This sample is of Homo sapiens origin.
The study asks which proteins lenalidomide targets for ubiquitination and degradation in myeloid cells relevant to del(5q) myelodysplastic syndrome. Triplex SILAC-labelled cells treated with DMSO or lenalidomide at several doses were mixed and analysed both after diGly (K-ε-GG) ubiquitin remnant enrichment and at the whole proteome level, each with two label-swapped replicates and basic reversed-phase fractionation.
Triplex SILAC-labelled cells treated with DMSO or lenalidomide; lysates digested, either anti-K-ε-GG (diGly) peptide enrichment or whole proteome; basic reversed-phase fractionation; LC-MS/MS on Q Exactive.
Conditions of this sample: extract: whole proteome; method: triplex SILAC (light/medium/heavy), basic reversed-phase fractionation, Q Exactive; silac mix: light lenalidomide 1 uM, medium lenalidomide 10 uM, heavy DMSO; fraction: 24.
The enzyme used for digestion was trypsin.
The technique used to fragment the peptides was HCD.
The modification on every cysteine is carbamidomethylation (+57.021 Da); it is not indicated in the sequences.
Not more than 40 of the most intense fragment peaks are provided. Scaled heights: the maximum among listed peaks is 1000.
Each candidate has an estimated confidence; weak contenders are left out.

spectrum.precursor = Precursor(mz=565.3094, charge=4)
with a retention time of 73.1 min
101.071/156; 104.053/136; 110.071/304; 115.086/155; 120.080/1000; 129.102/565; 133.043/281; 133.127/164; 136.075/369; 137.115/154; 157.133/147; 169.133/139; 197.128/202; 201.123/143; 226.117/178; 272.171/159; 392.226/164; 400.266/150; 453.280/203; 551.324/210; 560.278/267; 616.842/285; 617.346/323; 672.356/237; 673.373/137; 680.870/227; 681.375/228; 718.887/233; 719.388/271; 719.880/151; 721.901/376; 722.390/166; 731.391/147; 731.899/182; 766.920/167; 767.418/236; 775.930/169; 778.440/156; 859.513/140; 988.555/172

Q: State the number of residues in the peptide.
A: It contains 20 residues.

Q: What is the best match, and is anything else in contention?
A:
* AGKPVICATQMLESMIKKPR, 0.99

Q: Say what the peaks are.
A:
272.171 y(2)
400.266 y(3)
859.513 y(7)
988.555 y(8)
551.324 y(9)²⁺
616.842 y(10)²⁺
680.870 y(11)²⁺
731.391 y(12)²⁺
766.920 y(13)²⁺
453.280 b(5)
672.356 y(11)-NH3²⁺
722.390 y(12)-H2O²⁺
120.080 b(3)-H2O²⁺
101.071 a(2)
104.053 M immonium
133.043 C(cam) immonium
617.346 y(10)²⁺ isotope
681.375 y(11)²⁺ isotope
731.899 y(12)²⁺ isotope
767.418 y(13)²⁺ isotope